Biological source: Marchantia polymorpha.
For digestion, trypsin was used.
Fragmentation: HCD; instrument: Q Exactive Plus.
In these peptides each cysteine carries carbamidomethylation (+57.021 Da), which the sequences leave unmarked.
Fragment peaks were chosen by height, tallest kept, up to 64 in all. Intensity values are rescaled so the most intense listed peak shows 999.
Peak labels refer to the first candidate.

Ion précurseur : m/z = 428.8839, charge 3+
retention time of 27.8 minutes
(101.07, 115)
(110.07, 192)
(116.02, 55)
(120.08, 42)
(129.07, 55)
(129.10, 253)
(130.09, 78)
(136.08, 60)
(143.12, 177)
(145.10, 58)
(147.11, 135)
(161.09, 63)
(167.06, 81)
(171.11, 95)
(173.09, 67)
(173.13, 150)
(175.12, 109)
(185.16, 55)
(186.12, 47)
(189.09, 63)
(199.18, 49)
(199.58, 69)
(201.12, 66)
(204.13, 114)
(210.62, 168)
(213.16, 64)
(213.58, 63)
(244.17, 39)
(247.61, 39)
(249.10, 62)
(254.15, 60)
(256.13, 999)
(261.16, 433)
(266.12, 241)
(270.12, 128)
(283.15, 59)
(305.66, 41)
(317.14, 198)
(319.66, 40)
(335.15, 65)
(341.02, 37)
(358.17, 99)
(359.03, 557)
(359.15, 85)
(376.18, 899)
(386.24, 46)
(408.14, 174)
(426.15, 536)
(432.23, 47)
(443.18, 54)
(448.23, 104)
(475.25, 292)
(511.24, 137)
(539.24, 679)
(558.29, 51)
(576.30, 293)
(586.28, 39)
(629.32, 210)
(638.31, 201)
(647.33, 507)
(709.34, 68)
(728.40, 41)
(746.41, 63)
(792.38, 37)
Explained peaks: 147.11 (y1) | 204.13 (y2) | 261.16 (y3) | 376.18 (y4) | 475.25 (y5) | 576.30 (y6) | 647.33 (y7) | 266.12 (b2) | 426.15 (b3) | 213.58 (b3 2+) | 539.24 (b4) | 270.12 (b4 2+) | 638.31 (b5) | 319.66 (b5 2+) | 709.34 (b6) | 129.10 (y1-H2O) | 130.09 (y1-NH3) | 186.12 (y2-H2O) | 358.17 (y4-H2O) | 359.15 (y4-NH3) | 558.29 (y6-H2O) | 629.32 (y7-H2O) | 249.10 (b2-NH3) | 408.14 (b3-H2O) | 792.38 (b7-H2O) | 511.24 (a4) | 143.12 (internal VA-CO) | 145.10 (internal AT-CO) | 171.11 (internal VA) | 173.09 (internal AT) | 173.13 (internal TV-CO) | 185.16 (internal IV-CO) | 201.12 (internal TV) | 213.16 (internal IV) | 101.07 (imm(Q)) | 110.07 (imm(H))
Leading candidate: HQCIVATVN(+0.98)GGK
Estimated confidence: confident, 99%
Mods: deamidation on N9; Molecular formula: C53H89N17O18S; Precursor error: +0.5 ppm; Explained intensity: 68%; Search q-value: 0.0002; Taxon: Marchantia polymorpha; Precursor neutral mass: 1283.630 Da; Residues whose order the peaks leave open: H1-Q2